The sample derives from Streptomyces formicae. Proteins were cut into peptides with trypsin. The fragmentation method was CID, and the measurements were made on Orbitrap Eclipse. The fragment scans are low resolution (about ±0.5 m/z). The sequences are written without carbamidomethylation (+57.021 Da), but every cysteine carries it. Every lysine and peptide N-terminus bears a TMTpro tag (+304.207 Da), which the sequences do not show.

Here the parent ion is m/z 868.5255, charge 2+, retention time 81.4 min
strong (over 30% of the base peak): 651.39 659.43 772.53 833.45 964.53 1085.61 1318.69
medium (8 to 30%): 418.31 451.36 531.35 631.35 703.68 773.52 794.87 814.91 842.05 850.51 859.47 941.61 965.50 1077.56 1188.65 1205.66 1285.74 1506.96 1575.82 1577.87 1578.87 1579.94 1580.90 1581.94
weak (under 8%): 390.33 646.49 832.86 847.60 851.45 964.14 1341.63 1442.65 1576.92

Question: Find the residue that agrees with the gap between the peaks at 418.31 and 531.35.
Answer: The difference is 113.04, which corresponds to leucine or isoleucine (L/I), residue mass 113.08.

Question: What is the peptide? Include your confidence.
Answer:
  LLQLPTDAEK: 0.99

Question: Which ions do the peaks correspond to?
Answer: 390.33 [a1] | 418.31 [b1] | 451.36 [y1] | 531.35 [b2] | 631.35 [a3] | 651.39 [y3] | 659.43 [b3] | 772.53 [b4] | 773.52 [b4 13C] | 850.51 [y5-NH3] | 851.45 [y5-NH3 13C] | 859.47 [precursor-H2O++] | 964.53 [y6] | 965.50 [y6 13C] | 1077.56 [y7] | 1085.61 [b7] | 1188.65 [y8-NH3] | 1205.66 [y8] | 1285.74 [b9] | 1318.69 [y9]

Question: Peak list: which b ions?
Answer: b1, b2, b3, b4, b7 and b9.

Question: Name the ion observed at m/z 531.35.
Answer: m/z 531.35 is assigned as b2, that is, the first 2 residues (LL), charge 1+.

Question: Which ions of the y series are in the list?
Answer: y1, y3, y6, y7, y8 and y9.